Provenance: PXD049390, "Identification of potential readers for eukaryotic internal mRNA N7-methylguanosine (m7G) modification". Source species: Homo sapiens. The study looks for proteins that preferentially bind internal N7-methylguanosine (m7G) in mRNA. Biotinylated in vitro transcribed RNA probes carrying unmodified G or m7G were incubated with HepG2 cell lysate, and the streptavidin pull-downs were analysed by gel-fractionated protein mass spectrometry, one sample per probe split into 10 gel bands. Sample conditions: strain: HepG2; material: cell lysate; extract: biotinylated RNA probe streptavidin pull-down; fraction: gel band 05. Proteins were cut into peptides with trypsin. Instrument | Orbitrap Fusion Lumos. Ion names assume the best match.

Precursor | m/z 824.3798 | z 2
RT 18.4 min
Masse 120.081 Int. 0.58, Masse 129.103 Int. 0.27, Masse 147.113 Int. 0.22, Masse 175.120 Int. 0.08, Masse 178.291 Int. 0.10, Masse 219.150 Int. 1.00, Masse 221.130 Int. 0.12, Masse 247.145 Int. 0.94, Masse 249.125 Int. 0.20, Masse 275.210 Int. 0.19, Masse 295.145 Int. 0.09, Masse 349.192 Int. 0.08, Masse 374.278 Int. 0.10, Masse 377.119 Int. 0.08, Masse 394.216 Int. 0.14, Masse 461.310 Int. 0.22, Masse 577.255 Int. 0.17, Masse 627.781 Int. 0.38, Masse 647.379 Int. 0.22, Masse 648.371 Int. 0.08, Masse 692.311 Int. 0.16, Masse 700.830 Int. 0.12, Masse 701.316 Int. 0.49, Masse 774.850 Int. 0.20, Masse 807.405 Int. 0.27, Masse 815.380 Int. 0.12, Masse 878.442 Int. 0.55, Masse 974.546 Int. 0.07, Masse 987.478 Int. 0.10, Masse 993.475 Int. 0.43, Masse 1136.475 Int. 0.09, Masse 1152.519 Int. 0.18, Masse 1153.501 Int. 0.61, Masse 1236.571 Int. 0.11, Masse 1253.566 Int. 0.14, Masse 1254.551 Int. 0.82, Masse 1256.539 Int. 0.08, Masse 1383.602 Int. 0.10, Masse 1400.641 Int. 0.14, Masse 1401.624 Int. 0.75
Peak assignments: 147.113 [y1+] | 275.210 [y2+] | 374.278 [y3+] | 461.310 [y4+] | 647.379 [y6+] | 807.405 [y7+] | 878.442 [y8+] | 993.475 [y9+] | 1153.501 [y10+] | 577.255 [y10++] | 1254.551 [y11+] | 627.781 [y11++] | 1401.624 [y12+] | 701.316 [y12++] | 774.850 [y13++] | 247.145 [b2+] | 394.216 [b3+] | 129.103 [y1-H2O+] | 1136.475 [y10-NH3+] | 1383.602 [y12-H2O+] | 692.311 [y12-H2O++] | 219.150 [a2+] | 815.380 [p-H2O++] | 221.130 [int FT-CO] | 249.125 [int FT] | 295.145 [int FF] | 120.081 [immonium F]
Potential peptides: {"VFFTC[+57.0215]N[+0.9840]AC[+57.0215]GESVKK": "high, 99%"}
Modified residues: carbamidomethylation on C5, deamidation on N6 and carbamidomethylation on C8 | Explained intensity: 87% | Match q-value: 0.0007